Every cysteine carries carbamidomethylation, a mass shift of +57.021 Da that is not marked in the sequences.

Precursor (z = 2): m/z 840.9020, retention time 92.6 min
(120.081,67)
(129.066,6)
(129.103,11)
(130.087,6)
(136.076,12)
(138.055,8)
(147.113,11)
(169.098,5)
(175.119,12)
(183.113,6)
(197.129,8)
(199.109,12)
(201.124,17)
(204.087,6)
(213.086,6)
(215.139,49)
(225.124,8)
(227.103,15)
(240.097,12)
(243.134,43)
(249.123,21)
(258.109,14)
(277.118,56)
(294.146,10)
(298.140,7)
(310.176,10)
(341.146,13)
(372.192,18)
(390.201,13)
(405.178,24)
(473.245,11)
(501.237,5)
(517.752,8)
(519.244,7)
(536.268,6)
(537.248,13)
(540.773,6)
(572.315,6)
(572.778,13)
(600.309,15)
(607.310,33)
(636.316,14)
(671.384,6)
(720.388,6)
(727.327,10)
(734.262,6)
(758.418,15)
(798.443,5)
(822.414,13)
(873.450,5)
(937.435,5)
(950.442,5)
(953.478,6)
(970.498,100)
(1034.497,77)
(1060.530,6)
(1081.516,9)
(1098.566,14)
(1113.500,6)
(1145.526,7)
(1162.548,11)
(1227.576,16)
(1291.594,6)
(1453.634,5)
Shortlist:
#1 EIFEQPDSVVNTM(ox)R | 99%
Modifications: oxidation on M13; Share of listed intensity explained: 69%; Bonds covered: 9 of 13; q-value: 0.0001; Order not fixed by the main ion series: E1-I2, S8-V9, N11-M13
Peaks accounted for:
immonium F: 120.081
y1: 175.119
int(PD): 213.086
a2: 215.139
b2-18: 225.124
int(EQ-18): 240.097
b2: 243.134
int(FE-28): 249.123
int(EQ): 258.109
int(FE): 277.118
int(QPD): 341.146
b3-18: 372.192
b3: 390.201
int(FEQ): 405.178
y4-64: 473.245
b4-18: 501.237
y9(2+): 517.752
b4: 519.244
y4: 537.248
y5-64: 572.315
y10-18(2+): 572.778
y5: 636.316
y6-64: 671.384
b6-17: 727.327
y7-64: 758.418
y7: 822.414
y8: 937.435
y9-64: 970.498
y9: 1034.497
y10-17: 1145.526
y10: 1162.548
y11: 1291.594

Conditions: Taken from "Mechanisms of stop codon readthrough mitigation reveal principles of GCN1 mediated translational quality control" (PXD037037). Organisms in this study: Caenorhabditis elegans and Homo sapiens. The protease here was trypsin. Instrument: Q Exactive HF; fragmentation: HCD.